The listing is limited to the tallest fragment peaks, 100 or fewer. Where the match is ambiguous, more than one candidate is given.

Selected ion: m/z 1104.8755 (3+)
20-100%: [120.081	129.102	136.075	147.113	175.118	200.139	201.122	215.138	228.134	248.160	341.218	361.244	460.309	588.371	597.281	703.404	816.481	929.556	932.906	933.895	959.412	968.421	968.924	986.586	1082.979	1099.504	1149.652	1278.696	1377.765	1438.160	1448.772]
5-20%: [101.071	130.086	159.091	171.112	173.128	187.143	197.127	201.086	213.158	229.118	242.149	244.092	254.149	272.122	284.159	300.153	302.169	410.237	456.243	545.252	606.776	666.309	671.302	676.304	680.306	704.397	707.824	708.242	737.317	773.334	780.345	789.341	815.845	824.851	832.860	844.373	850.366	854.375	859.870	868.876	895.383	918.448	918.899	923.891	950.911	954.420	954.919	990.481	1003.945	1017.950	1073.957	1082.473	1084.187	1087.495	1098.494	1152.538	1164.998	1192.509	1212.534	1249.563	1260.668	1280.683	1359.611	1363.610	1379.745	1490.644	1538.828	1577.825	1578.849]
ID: [Gln->pyro-Glu]-QLEKDTERDNFMSSAEAVEYGLIDQVLTK, probability 0.90
PTMs: cyclisation to pyroglutamate on the N-terminus
Elemental formula: C143H226N36O52S
Calculated mass: 3311.5868 Da
Matched intensity: 76%
Backbone bonds with an ion: 21 of 28
Annotated peaks: y9 = 986.586 | y10 = 1149.652 | y11 = 1278.696 | b17²⁺ M+1 = 968.924 | y1-H2O = 129.102 | int. QVL = 341.218 | int. QV = 228.134 | b16²⁺ = 932.906 | y7 = 816.481 | b17²⁺ = 968.421 | F immonium = 120.081 | y2 = 248.160 | y3 = 361.244 | y12 = 1377.765 | y1 = 147.113 | Y immonium = 136.075 | y5 = 588.371 | int. QV-CO = 200.139 | y6 = 703.404 | b19²⁺ M+1 = 1082.979 | b17-H2O²⁺ = 959.412 | y8 = 929.556 | y13 = 1448.772 | y4 = 460.309 | b5 = 597.281 | int. VE-CO = 201.122 | int. LT = 215.138 | b15-NH3²⁺ = 859.870 | a2 = 197.127 | int. AEA = 272.122 | int. AE = 201.086 | int. EAV = 300.153 | b18²⁺ = 1017.950 | b12 = 1490.644 | b19²⁺ = 1082.473 | b11 = 1359.611 | b21²⁺ = 1192.509 | int. VE = 229.118 | y1-NH3 = 130.086 | b12-NH3²⁺ = 737.317 | int. DQ = 244.092 | int. IDQV = 456.243 | y14 = 1577.825 | b19-NH3²⁺ = 1073.957 | b14²⁺ = 832.860 | b13²⁺ = 789.341 | int. VL = 213.158 | b16-H2O²⁺ = 923.891 | b11²⁺ = 680.306 | b9 = 1098.494 | b13-H2O²⁺ = 780.345 | int. AV = 171.112 | b10²⁺ = 606.776 | b10 = 1212.534 | y11-H2O = 1260.668 | Q immonium = 101.071 | int. LT-CO = 187.143 | b11-H2O²⁺ = 671.302

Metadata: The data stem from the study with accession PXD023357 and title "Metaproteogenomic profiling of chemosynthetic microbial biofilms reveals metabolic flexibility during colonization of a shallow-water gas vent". Sample conditions: organism: microbial mat metagenome (Epsilon- and Gammaproteobacteria); material: filamentous microbial biofilm; setting: shallow-water marine gas vent, about 3 m depth; extract: total protein, Laemmli buffer and urea, in-gel trypsin digest; method: label-free nanoLC-MS/MS, C18, Q Exactive HF, data-dependent acquisition. Digestion of the proteins employed trypsin.